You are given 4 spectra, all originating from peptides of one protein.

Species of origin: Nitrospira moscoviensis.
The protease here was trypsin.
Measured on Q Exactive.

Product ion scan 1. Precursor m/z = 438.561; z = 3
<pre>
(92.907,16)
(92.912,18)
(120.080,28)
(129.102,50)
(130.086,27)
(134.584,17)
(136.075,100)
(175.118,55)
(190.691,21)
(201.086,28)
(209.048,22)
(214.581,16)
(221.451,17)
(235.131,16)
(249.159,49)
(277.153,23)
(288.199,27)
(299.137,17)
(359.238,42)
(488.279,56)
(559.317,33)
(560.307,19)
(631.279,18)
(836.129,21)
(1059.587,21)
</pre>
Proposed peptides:
1. LYYSDIAEALR - 99%
Peak labels:
y1 +R	175.118
y2 +L	288.199
y3 +A	359.238
y4 +E	488.279
y5 +A	559.317
b2 +LY	277.153
a2	249.159
internal-AE	201.086
imm. Y	136.075

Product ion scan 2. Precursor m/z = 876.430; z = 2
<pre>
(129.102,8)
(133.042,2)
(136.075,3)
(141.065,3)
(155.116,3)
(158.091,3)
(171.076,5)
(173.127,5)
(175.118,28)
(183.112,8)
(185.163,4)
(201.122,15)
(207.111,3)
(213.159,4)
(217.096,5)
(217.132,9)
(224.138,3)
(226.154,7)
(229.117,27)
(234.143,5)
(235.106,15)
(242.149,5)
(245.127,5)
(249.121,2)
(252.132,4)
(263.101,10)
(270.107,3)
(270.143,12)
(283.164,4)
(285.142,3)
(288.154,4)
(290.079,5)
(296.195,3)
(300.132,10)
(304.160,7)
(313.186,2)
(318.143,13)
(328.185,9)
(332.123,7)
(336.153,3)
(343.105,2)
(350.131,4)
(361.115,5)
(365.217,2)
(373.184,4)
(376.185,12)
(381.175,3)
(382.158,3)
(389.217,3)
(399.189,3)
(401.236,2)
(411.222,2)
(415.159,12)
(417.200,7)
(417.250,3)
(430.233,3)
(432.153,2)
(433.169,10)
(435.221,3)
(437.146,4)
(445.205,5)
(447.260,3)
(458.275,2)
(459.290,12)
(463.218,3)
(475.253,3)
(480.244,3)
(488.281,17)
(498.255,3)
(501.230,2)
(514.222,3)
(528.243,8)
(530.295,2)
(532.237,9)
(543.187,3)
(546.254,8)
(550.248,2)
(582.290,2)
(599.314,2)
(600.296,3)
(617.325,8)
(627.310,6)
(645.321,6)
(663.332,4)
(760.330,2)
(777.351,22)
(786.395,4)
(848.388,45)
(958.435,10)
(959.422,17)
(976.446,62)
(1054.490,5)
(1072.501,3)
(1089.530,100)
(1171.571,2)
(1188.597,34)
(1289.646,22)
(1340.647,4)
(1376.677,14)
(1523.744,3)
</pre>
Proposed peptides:
1. LDFSTVIQAC[Carbamidomethyl]EALER - 99%
Peak labels:
y1 +R	175.118
y2 +E	304.160
y4 +AL	488.281
y5 +E	617.325
y6 +C[Carbamidomethyl]	777.351
y7 +A	848.388
y8 +Q	976.446
y9 +I	1089.530
y10 +V	1188.597
y11 +T	1289.646
y11(2+)	645.321
y12 +S	1376.677
y13 +F	1523.744
b2 +LD	229.117
b3 +F	376.185
b4 +S	463.218
b6 +TV	663.332
y1-NH3	158.091
y5-H2O	599.314
y5-NH3	600.296
y6-NH3	760.330
y8-H2O	958.435
y8-NH3	959.422
y9-NH3	1072.501
y10-NH3	1171.571
b4-H2O	445.205
b5-H2O	546.254
a2	201.122
a4	435.221
internal-VI-CO	185.163
internal-FS-CO	207.111
internal-VI	213.159
internal-FS-H2O	217.096
internal-FS	235.106
internal-IQ	242.149
internal-DF	263.101
internal-STV-H2O	270.143
internal-STV	288.154
internal-C[Carbamidomethyl]E	290.079
internal-IQA	313.186
internal-FST-H2O	318.143
internal-DFS-H2O	332.123
internal-FST	336.153
internal-AC[Carbamidomethyl]E-H2O	343.105
internal-DFS	350.131
internal-AC[Carbamidomethyl]E	361.115
internal-STVI	401.236
internal-AC[Carbamidomethyl]EA	432.153
imm. C(cam)	133.042

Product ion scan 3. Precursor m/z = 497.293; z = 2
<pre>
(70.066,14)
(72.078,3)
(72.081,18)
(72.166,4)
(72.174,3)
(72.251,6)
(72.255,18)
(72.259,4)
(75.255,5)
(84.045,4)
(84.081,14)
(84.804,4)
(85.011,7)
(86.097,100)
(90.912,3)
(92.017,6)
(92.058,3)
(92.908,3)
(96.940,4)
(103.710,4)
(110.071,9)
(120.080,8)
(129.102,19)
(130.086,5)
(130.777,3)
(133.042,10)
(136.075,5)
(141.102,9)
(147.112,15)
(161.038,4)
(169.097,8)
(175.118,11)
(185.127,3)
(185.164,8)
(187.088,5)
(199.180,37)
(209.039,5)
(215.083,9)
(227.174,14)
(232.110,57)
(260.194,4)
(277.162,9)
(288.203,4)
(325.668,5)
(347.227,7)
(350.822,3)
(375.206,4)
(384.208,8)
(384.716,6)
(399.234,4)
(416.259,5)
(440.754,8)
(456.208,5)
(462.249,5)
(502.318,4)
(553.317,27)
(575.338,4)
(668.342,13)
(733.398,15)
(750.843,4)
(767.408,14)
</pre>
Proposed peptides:
1. ILVDHQIR - 99%
Peak labels:
y1 +R	175.118
y2 +I	288.203
y3 +Q	416.259
y4 +H	553.317
y4(2+)	277.162
y5 +D	668.342
y6 +V	767.408
y6(2+)	384.208
y7(2+) +L	440.754
b2 +IL	227.174
y3-NH3	399.234
y5-H2O(2+)	325.668
y6-H2O(2+)	375.206
a2	199.180
imm. V	72.081
imm. Q-NH3	84.045
imm. L/I	86.097
imm. H	110.071

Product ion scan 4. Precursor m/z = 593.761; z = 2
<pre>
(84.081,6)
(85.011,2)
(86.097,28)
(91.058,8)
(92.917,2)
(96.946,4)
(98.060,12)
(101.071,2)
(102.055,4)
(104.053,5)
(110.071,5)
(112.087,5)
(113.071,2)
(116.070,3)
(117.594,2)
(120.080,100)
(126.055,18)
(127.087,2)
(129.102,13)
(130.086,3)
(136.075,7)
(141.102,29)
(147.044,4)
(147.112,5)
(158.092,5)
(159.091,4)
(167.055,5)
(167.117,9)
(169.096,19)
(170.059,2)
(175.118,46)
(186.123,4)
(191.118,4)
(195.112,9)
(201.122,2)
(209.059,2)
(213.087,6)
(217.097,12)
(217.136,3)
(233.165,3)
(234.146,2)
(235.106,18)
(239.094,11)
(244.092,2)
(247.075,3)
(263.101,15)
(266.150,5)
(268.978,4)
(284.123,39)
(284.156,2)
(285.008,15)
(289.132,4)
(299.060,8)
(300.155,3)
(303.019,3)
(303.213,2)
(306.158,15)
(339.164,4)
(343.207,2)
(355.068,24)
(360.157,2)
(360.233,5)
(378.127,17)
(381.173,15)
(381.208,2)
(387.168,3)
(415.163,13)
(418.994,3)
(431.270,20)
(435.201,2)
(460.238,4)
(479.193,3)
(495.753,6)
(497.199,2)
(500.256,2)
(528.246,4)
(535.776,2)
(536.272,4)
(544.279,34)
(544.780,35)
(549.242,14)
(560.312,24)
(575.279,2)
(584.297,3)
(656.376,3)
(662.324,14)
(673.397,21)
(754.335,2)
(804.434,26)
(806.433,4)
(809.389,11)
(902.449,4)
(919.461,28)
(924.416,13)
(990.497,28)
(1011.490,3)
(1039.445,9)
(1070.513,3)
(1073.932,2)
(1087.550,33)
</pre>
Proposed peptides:
1. FDDFLNEMR - 99%
Peak labels:
y1 +R	175.118
y2 +M	306.158
y3 +E	435.201
y4 +N	549.242
y5 +L	662.324
y6 +F	809.389
y7 +D	924.416
y8 +D	1039.445
b2 +FD	263.101
b3 +D	378.127
y1-NH3	158.092
y2-NH3	289.132
a2	235.106
imm. L/I	86.097
imm. E	102.055
imm. M	104.053
imm. R-NH3	112.087
imm. F	120.080

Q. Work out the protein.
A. Putative dCTP deaminase (NITMOv2_3786, A0A0K2GHR9).

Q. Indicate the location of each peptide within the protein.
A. ILVDHQIR (2-9), FDDFLNEMR (200-208), LYYSDIAEALR (254-264), LDFSTVIQACEALER (265-279).

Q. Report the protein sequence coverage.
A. A total of 43 of 304 residues (14%).